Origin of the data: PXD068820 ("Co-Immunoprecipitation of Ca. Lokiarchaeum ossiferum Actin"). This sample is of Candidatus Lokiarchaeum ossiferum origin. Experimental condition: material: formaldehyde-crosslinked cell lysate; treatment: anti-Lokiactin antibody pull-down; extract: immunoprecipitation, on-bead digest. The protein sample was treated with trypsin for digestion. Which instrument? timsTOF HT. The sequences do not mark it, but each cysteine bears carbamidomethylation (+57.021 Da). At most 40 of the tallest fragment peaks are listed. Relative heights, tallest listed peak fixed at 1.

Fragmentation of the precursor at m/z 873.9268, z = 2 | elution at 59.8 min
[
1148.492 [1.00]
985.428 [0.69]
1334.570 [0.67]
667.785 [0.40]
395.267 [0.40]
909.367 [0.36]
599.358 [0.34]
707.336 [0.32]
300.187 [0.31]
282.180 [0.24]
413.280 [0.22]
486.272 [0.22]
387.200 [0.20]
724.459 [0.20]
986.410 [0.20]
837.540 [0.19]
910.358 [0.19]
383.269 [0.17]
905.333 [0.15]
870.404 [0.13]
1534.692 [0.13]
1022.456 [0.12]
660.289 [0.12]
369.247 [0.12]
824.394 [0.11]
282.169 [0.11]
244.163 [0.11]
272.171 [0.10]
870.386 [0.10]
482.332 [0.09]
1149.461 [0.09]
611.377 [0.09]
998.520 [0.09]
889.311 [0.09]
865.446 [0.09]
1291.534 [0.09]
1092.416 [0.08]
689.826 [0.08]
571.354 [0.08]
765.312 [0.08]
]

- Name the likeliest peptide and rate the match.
  VISLWYDYFNSDPK
Probability correct: 99%
Lower-ranked matches: none close

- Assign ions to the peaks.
  244.16 (y(2)) | 282.18 (b(3)-H2O) | 300.19 (b(3)) | 395.27 (b(4)-H2O) | 413.28 (b(4)) | 599.36 (b(5)) | 667.79 (y(10)++) | 707.34 (y(6)) | 824.39 (y(13)++) | 870.40 (y(7)) | 985.43 (y(8)) | 1148.49 (y(9)) | 1334.57 (y(10)) | 1534.69 (y(12))